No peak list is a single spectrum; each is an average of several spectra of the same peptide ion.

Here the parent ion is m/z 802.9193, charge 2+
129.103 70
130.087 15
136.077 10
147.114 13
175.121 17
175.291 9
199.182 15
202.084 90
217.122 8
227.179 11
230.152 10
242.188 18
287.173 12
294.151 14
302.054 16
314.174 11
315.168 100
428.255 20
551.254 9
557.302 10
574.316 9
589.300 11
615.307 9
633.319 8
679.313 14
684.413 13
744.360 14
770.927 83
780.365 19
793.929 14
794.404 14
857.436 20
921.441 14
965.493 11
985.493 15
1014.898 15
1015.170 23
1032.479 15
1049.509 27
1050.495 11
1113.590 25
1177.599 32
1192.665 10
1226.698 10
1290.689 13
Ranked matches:
1. SNIIKQLEQEQM[+15.9949]K | 99%
Molecular formula: C67H117N19O24S | Calculated mass: 1603.8240 Da | Matched intensity: 79% | Cleavages seen: 9 of 12
What each peak is: 129.10 y1-H2O, 130.09 y1-NH3, 147.11 y1, 199.18 int. II-CO, 202.08 b2, 227.18 int. II, 230.15 y2-CH4SO, 242.19 int. IK, 287.17 a3, 294.15 y2, 315.17 b3, 428.26 b4, 551.25 y4, 557.30 y9-CH4SO^2, 589.30 y9^2, 615.31 y5-CH4SO, 679.31 y5, 684.41 b6, 744.36 y6-CH4SO, 770.93 prec-CH4SO^2, 857.44 y7-CH4SO, 921.44 y7, 985.49 y8-CH4SO, 1032.48 y8-NH3, 1049.51 y8, 1050.50 y8 iso1, 1113.59 y9-CH4SO, 1177.60 y9, 1226.70 y10-CH4SO, 1290.69 y10

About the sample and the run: Taxonomy: Escherichia coli. Frag. method: HCD.